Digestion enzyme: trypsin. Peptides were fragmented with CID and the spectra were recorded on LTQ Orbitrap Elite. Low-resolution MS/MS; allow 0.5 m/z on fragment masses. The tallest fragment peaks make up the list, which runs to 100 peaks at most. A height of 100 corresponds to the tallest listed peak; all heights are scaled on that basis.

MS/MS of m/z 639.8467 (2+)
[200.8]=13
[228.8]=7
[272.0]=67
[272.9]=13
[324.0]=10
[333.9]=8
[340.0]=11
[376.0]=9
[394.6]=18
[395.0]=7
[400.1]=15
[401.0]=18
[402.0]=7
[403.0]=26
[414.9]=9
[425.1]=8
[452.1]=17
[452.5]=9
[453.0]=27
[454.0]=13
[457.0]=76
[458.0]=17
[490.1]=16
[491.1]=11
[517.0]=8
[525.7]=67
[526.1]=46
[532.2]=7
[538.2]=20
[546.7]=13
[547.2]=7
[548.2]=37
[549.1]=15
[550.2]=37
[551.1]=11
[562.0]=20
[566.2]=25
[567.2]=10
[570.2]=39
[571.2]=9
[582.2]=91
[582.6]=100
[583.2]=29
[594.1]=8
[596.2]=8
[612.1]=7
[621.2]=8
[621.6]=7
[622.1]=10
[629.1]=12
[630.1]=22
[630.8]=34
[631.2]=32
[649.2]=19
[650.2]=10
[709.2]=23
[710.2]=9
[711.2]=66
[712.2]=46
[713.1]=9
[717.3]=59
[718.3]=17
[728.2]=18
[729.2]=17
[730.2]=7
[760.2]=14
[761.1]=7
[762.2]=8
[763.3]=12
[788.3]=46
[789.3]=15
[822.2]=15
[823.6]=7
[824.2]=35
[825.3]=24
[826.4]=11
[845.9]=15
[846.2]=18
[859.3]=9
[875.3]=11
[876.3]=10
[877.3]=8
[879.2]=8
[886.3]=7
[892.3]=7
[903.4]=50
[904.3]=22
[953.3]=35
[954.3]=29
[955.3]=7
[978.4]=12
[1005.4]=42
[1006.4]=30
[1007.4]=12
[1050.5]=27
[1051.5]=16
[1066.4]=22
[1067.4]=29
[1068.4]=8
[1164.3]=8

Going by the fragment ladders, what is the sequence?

For precursor m/z 639.8467 and charge 2+: neutral mass 1277.679 Da.

y series from the C-terminal end, starting value H2O + H+ (19.018):
y2 272.0: +253.0 = a gap (could be P + R, in either order)
y3 400.1: +128.1 = K/Q
y4 457.0: +56.9 = G
y5 570.2: +113.2 = L/I
y6 717.3: +147.1 = F
y7 788.3: +71.0 = A
y8 903.4: +115.1 = D
y9 1050.5: +147.1 = F
Gap between the last y ion and the whole peptide (MH+): 228.2 = a gap (could be D + L/I, or E + V, or M + P, or N + N, in either order)

From a start of one proton (1.007), the b ions read from the N-terminal end:
b2 228.8: +227.8 = a gap (could be D + L/I, or E + V, or M + P, or N + N, in either order)
b3 376.0: +147.2 = F
b4 491.1: +115.1 = D
b5 562.0: +70.9 = A
b6 709.2: +147.2 = F
b7 822.2: +113.0 = L/I
b8 879.2: +57.0 = G
From the final b ion to the full peptide (MH+, water subtracted): 381.5 = residues left unassigned

Result: [gap 227.8]FDAFLG(K/Q)[gap 253.0], incomplete where a mass is shown. L = Leu or Ile.

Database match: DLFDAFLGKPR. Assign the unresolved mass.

227.8 = DL (calculated 228.111)
253.0 = PR (calculated 253.154)
Calculated mass 1277.677 Da; observed 1277.679 Da.

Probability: 0.99
Annotation: 228.8 = b2 | 272.0 = y2 | 376.0 = b3 | 394.6 = y7 2+ | 400.1 = y3 | 452.1 = y8 2+ | 457.0 = y4 | 458.0 = y4 isotope | 491.1 = b4 | 525.7 = y9 2+ | 562.0 = b5 | 570.2 = y5 | 571.2 = y5 isotope | 582.2 = y10 2+ | 630.8 = prec-H2O 2+ | 709.2 = b6 | 710.2 = b6 isotope | 717.3 = y6 | 718.3 = y6 isotope | 788.3 = y7 | 789.3 = y7 isotope | 822.2 = b7 | 879.2 = b8 | 886.3 = y8-NH3 | 903.4 = y8 | 904.3 = y8 isotope | 1050.5 = y9 | 1051.5 = y9 isotope